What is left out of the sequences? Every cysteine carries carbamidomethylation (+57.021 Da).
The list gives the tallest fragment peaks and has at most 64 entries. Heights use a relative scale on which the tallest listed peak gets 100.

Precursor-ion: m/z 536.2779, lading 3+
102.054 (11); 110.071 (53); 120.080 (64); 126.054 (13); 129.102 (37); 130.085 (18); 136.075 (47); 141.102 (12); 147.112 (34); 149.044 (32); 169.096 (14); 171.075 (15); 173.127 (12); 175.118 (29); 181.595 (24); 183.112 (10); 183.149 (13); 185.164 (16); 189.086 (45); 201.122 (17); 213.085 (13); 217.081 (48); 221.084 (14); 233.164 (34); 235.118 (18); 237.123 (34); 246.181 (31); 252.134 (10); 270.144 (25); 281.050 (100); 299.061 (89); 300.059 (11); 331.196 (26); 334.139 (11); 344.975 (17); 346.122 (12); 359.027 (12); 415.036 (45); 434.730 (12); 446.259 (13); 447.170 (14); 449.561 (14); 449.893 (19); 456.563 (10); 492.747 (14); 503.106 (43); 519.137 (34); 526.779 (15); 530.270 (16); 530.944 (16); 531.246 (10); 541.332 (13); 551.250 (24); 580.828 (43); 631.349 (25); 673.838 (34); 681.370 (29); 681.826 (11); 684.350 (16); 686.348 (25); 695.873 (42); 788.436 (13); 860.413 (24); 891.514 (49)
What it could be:
1. SEETPATPIGQAIHR, probability 85%
Chemical formula: C68H111N21O24
Mass error: +0.5 ppm
Share of listed intensity explained: 28%
Bonds covered: 6 of 14
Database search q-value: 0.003
Source protein: Cytoplasmic dynein 1 heavy chain 1 (DYNC1H1, Q14204)
Observed mass: 1605.812 Da
Specificity: one end was not made by the enzyme
Peaks accounted for:
mz,ion
175.118,y1
681.370,y6
891.514,y8
446.259,y8++
580.828,y11++
631.349,y12++
695.873,y13++
217.081,b2
346.122,b3
447.170,b4
189.086,a2
530.270,parent-H2O+++
252.134,internal-TPA-H2O
270.144,internal-TPA
102.054,imm(E)
110.071,imm(H)

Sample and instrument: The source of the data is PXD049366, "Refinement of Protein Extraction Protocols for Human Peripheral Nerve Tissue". Sample: Homo sapiens. Sample conditions: material: sural nerve tissue, fresh frozen; extract: RIPA buffer then 8 M urea, Bullet Blender; dose: 4700 µg tissue. Proteins were subjected to digestion with trypsin. Note that the data were acquired on Orbitrap Eclipse with HCD fragmentation.